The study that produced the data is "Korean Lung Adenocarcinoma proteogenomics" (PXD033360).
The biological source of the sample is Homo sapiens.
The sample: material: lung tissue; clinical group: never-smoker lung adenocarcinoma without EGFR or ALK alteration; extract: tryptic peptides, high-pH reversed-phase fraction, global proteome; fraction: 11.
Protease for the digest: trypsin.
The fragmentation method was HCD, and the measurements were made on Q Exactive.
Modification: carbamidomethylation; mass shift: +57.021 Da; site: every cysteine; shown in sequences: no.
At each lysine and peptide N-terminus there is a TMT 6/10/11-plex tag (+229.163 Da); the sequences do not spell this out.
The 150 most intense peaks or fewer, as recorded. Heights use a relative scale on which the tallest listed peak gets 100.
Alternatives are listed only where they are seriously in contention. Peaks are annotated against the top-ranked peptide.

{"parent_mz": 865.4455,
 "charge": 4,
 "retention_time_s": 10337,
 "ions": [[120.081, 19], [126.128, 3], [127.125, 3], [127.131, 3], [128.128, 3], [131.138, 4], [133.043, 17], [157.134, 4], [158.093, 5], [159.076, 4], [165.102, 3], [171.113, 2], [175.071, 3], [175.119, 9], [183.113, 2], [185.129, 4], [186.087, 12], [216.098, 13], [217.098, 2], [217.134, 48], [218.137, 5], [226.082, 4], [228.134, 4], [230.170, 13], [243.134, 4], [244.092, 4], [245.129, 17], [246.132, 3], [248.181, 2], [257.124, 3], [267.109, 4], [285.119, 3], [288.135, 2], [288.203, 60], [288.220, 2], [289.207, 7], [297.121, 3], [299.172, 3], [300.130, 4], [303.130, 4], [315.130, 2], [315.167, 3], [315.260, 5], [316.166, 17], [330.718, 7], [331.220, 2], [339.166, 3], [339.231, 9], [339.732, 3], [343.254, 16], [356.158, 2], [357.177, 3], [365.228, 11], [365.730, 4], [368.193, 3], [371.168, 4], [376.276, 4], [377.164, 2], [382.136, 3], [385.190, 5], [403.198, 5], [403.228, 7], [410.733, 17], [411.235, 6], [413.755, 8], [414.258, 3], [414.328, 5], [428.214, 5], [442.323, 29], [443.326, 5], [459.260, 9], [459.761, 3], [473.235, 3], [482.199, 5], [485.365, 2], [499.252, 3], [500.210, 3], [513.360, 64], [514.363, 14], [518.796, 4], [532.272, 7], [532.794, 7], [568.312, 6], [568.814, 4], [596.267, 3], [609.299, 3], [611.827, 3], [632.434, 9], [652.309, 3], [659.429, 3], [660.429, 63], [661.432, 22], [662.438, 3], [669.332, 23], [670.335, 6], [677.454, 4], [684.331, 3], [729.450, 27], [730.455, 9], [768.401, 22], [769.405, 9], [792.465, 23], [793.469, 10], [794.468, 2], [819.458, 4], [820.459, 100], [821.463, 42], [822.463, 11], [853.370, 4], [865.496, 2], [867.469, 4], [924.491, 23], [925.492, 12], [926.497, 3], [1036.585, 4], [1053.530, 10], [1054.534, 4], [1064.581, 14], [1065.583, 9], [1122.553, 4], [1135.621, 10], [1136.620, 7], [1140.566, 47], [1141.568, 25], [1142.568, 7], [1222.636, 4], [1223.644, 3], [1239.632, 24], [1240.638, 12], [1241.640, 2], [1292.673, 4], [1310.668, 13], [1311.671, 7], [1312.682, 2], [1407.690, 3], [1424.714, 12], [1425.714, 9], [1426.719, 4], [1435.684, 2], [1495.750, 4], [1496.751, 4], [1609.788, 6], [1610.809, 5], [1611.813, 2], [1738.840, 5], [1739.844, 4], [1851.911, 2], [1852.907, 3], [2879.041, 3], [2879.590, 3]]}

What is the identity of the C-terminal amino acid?
R = arginine.

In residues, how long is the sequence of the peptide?
30 residues long.

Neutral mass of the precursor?
The expression (m/z − 1.00728) × 4 evaluates to 3457.753 Da.

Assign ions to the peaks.
175.119 y1+ +R
288.203 y2+ +L
403.228 y3+ +D
532.272 y4+ +E
669.332 y5+ +H
768.401 y6+ +V
867.469 y7+ +V
924.491 y8+ +G
1053.530 y9+ +E
1140.566 y10+ +S
1239.632 y11+ +V
1310.668 y12+ +A
1424.714 y13+ +N
1495.750 y14+ +A
499.252 y14+++
1609.788 y15+ +N
1738.840 y16+ +E
1851.911 y17+ +L
343.254 b1+ +L
442.323 b2+ +V
513.360 b3+ +A
660.429 b4+ +F
820.459 b5+ +C
1064.581 b7+ +PF
1135.621 b8+ +A
158.093 y1-NH3+
652.309 y5-NH3+
1122.553 y10-H2O+
1407.690 y13-NH3+
315.260 a1+
414.328 a2+
485.365 a3+
632.434 a4+
792.465 a5+
1036.585 a7+
157.134 int(AL-CO)
159.076 int(AS)
171.113 int(VA)
175.071 int(SS)
185.129 int(AL)
186.087 int(NA)
216.098 int(SQ)
217.134 int(PF-CO)
226.082 int(EN-H2O)
228.134 int(QV)
243.134 int(LE)
244.092 int(EN)
245.129 int(PF)
257.124 int(ANA)
267.109 int(HE)
285.119 int(SSQ-H2O)
297.121 int(ENA-H2O)
299.172 int(QVA)
300.130 int(NAN)
303.130 int(SSQ)
315.130 int(ENA)
315.167 int(SQV)
316.166 int(PFA)
339.166 int(LEN-H2O)
357.177 int(LEN)
371.168 int(NANA)
382.136 int(HED)
403.198 int(PFAS)
428.214 int(ALEN)
120.081 immonium F
133.043 immonium C(cam)
230.170 cleaved tag
126.128 tag reporter
127.125 tag reporter
127.131 tag reporter
128.128 tag reporter
131.138 tag reporter
218.137 int(PF-CO) isotope
246.132 int(PF) isotope
289.207 y2+ isotope
443.326 b2+ isotope
514.363 b3+ isotope
661.432 b4+ isotope
662.438 b4+ 2nd isotope
670.335 y5+ isotope
769.405 y6+ isotope
793.469 a5+ isotope
794.468 a5+ 2nd isotope
821.463 b5+ isotope
822.463 b5+ 2nd isotope
925.492 y8+ isotope
926.497 y8+ 2nd isotope
1054.534 y9+ isotope
1065.583 b7+ isotope
1136.620 b8+ isotope
1141.568 y10+ isotope
1142.568 y10+ 2nd isotope
1240.638 y11+ isotope
1241.640 y11+ 2nd isotope
1311.671 y12+ isotope
1312.682 y12+ 2nd isotope
1425.714 y13+ isotope
1426.719 y13+ 2nd isotope
1496.751 y14+ isotope
1739.844 y16+ isotope
1852.907 y17+ isotope

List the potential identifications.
{"LVAFCPFASSQVALENANAVSEGVVHEDLR": 0.99}

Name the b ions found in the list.
b1, b2, b3, b4, b5, b7 and b8.

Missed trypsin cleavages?
Missed cleavages: none.

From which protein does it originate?
Nucleolar protein 56 (NOP56, O00567), residues 48 to 77.

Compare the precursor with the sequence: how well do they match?
With a calculated m/z of 865.4448, the error comes to +0.8 ppm.